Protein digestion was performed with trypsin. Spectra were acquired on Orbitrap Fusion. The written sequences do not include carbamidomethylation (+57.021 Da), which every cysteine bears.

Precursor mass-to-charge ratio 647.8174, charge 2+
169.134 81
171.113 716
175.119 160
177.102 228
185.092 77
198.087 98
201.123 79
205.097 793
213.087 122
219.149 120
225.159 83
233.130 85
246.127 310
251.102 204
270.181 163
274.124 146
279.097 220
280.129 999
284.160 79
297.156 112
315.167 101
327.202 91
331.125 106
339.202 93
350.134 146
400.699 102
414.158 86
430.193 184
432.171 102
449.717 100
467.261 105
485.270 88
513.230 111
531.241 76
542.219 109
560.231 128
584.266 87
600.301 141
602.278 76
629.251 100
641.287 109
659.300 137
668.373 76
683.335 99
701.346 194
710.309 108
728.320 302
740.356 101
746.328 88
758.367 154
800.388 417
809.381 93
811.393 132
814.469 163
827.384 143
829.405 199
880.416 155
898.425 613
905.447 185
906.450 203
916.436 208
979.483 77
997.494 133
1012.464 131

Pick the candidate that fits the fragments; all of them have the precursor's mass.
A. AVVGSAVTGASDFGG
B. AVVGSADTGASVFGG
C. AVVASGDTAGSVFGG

B (AVVGSADTGASVFGG).

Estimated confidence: confident
Interpreted peaks: 280.129: y(3), 171.113: b(2), 898.425: b(11)-H2O, 916.436: b(11), 829.405: b(10), 701.346: b(8), 270.181: b(3), 758.367: b(9), 600.301: b(7), 997.494: b(12)-H2O, 811.393: b(10)-H2O, 331.125: internal-GSAD, 467.261: b(6)-H2O, 315.167: internal-VGSA, 740.356: b(9)-H2O, 683.335: b(8)-H2O, 327.202: b(4), 485.270: b(6)